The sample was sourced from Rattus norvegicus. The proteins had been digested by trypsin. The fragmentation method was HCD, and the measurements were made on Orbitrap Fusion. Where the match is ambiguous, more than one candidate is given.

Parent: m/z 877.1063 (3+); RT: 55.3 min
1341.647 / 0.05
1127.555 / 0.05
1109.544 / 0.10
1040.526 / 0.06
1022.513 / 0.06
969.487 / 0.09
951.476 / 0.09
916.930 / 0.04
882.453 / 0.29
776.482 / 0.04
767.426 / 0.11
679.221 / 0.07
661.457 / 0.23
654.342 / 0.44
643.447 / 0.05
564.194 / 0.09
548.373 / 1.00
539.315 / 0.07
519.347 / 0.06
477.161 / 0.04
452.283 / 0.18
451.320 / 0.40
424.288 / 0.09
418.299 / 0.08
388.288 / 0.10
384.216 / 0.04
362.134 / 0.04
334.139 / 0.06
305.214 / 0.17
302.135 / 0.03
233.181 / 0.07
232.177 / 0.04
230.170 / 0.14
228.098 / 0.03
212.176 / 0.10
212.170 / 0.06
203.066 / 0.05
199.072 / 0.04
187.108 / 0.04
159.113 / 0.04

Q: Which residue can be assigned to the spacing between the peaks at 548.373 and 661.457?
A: The gap amounts to 113.084; the matching residue is leucine or isoleucine (L/I) at residue mass 113.084.

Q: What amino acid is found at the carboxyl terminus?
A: That is lysine (K).

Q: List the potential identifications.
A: (+304.21)-FSDLDSASVDSDM(+15.99)YDLPK(+304.21)
Confidence in the match: probable

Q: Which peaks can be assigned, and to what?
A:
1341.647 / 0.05 b10
1127.555 / 0.05 b8
1109.544 / 0.10 b8-18
1040.526 / 0.06 b7
1022.513 / 0.06 b7-18
969.487 / 0.09 b6
951.476 / 0.09 b6-18
916.930 / 0.04 n/a
882.453 / 0.29 b5
776.482 / 0.04 y4
767.426 / 0.11 b4
679.221 / 0.07 n/a
661.457 / 0.23 y3
654.342 / 0.44 b3
643.447 / 0.05 y3-18
564.194 / 0.09 n/a
548.373 / 1.00 y2
539.315 / 0.07 b2
519.347 / 0.06 n/a
477.161 / 0.04 n/a
452.283 / 0.18 b1
451.320 / 0.40 y1
424.288 / 0.09 a1
418.299 / 0.08 n/a
388.288 / 0.10 n/a
384.216 / 0.04 n/a
362.134 / 0.04 n/a
334.139 / 0.06 n/a
305.214 / 0.17 tag ion
302.135 / 0.03 internal SVD
233.181 / 0.07 n/a
232.177 / 0.04 n/a
230.170 / 0.14 n/a
228.098 / 0.03 n/a
212.176 / 0.10 n/a
212.170 / 0.06 n/a
203.066 / 0.05 internal SD
199.072 / 0.04 n/a
187.108 / 0.04 internal SV
159.113 / 0.04 internal SV-28

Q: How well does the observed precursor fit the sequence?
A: theoretical_mz=877.0993; error=+7.9 ppm.

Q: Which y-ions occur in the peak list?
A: y1, y2, y3 and y4.

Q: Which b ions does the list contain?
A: b1, b2, b3, b4, b5, b6, b7, b8 and b10.